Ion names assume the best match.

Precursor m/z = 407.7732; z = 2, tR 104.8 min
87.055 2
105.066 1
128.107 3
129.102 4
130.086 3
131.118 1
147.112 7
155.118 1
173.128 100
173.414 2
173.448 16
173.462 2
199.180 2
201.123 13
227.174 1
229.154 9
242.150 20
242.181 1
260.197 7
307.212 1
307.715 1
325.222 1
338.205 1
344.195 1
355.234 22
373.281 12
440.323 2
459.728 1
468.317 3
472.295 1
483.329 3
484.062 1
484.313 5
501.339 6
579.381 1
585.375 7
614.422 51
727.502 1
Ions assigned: y(1)-H2O (129.10), y(1)-NH3 (130.09), y(1) (147.11), a(2) (173.13), internal IL-CO (199.18), b(2) (201.12), internal IL (227.17), internal LQ (242.15), y(2) (260.20), y(5)^2+ (307.72), internal ILQ (355.23), y(3) (373.28), internal ILQL (468.32), y(4)-H2O (483.33), y(4)-NH3 (484.31), y(4) (501.34), y(5) (614.42), y(6) (727.50)
Peptide: SILQLLK [confident]
Modifications: none | Molecular formula: C38H71N9O10 | Calculated mass: 813.5324 Da | Mass error: -0.7 ppm | Matched intensity: 82% | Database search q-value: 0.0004 | Observed mass: 813.532 Da

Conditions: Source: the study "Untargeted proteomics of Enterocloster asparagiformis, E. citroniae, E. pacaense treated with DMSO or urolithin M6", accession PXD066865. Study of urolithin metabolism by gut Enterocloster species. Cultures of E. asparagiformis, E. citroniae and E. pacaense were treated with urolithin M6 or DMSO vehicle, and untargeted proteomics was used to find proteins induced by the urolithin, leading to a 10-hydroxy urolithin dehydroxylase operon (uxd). Sample conditions: material: cell lysate; treatment: vehicle (DMSO); time: 4 h. The sample was digested using trypsin. Measured on Orbitrap Fusion.